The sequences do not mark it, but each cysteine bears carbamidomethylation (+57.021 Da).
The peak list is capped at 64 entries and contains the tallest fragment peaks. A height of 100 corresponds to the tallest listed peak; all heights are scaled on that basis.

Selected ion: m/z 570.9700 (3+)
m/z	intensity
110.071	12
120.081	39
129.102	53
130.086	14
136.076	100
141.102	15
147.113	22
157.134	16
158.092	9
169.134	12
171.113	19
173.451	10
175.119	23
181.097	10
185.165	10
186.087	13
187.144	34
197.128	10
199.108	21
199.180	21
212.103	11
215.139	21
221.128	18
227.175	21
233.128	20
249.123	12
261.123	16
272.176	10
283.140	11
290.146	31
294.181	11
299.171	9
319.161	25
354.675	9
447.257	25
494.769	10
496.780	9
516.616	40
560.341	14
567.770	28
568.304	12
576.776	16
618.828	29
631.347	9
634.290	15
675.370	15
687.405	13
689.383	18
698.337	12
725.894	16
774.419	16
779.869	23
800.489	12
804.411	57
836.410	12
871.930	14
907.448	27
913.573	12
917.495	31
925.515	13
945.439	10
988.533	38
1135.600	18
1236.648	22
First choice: YPTITFALDEIKGDK [near certain, 99%]
PTMs: none
Chemical formula: C79H123N17O25
Monoisotopic mass: 1709.8876 Da
Error: +0.3 ppm
Intensity explained: 63%
Bonds covered: 13 of 14
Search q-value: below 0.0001
Precursor neutral mass: 1709.888 Da
Stretches of unproven order: G13-D14
Ion assignments: 120.081 imm F; 129.102 y(1)-H2O+; 130.086 y(1)-NH3+; 136.076 imm Y; 147.113 y(1)+; 171.113 PT-CO internal; 181.097 PT-H2O internal; 187.144 TI-CO internal; 197.128 TI-H2O internal; 199.108 PT internal; 215.139 TI internal; 221.128 TF-CO internal; 233.128 a(2)+; 249.123 TF internal; 261.123 b(2)+; 319.161 y(3)+; 447.257 y(4)+; 494.769 y(9)++; 516.616 y(14)+++; 560.341 y(5)+; 568.304 y(10)++; 618.828 y(11)++; 631.347 PTITFA internal; 675.370 y(12)++; 689.383 y(6)+; 725.894 y(13)++; 774.419 y(14)++; 804.411 y(7)+; 917.495 y(8)+; 988.533 y(9)+; 1135.600 y(10)+; 1236.648 y(11)+

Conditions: The study's record names Sulfurospirillum multivorans and Sulfurospirillum cavolei NBRC 109482. Sample conditions: material: cells; extract: crude extract, short SDS gel cleanup. The peptides come from proteins digested with trypsin. Instrument and fragmentation method: Orbitrap Fusion, HCD.